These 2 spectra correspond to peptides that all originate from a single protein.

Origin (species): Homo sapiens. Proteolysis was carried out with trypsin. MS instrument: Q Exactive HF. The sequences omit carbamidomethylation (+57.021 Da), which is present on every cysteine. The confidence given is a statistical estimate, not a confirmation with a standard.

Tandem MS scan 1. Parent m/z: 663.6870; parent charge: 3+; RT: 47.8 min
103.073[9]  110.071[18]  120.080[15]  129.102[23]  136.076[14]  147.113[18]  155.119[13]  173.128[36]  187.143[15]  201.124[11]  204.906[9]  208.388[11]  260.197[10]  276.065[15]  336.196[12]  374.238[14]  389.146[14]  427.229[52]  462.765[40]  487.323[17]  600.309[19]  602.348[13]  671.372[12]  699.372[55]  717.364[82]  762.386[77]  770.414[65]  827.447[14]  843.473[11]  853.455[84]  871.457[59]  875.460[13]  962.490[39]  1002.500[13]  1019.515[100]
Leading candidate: TSRAPSVATVGSICDLNLK - very strong, 99%
Annotated peaks: y1 at 147.113, y2 at 260.197, y3 at 374.238, y4 at 487.323, y5 at 602.348, y6 at 762.386, y7 at 875.460, y8 at 962.490, y9 at 1019.515, b6 at 600.309, b7 at 699.372, b8 at 770.414, b9 at 871.457, y1-18 at 129.102, y9-17 at 1002.500, b9-18 at 853.455, b9-18(2+) at 427.229, internal TV-28 at 173.128, internal TV at 201.124, internal CD at 276.065, internal ICD at 389.146

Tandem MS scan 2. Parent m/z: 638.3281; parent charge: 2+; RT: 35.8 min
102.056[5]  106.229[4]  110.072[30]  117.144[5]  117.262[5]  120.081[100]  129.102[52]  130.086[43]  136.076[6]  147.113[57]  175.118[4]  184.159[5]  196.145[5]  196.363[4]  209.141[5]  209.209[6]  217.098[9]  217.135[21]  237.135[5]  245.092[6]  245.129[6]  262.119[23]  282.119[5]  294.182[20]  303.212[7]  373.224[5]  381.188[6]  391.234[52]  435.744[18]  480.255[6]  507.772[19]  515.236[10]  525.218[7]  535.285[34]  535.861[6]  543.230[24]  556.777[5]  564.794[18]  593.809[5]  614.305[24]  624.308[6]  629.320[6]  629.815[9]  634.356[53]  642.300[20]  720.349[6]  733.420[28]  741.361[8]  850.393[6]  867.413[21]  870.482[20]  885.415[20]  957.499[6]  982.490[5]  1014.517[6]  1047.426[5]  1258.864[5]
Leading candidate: FNGSHVVGSPFK - very strong, 99%
Annotated peaks: y1 at 147.113, y2 at 294.182, y3 at 391.234, y5 at 535.285, y6 at 634.356, y7 at 733.420, y8 at 870.482, y8(2+) at 435.744, y10(2+) at 507.772, y11(2+) at 564.794, b2 at 262.119, b5 at 543.230, b6 at 642.300, b7 at 741.361, b9 at 885.415, y1-18 at 129.102, y1-17 at 130.086, y3-18 at 373.224, b2-17 at 245.092, b5-18 at 525.218, b9-18 at 867.413, a5 at 515.236, a6 at 614.305, precursor-18(2+) at 629.320, precursor-17(2+) at 629.815, internal HV-28 at 209.141, internal PF-28 at 217.135, internal HV at 237.135, internal PF at 245.129, internal GSH at 282.119, internal GSHV at 381.188, immonium H at 110.072, immonium F at 120.081

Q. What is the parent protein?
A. Filamin-B (FLNB, O75369).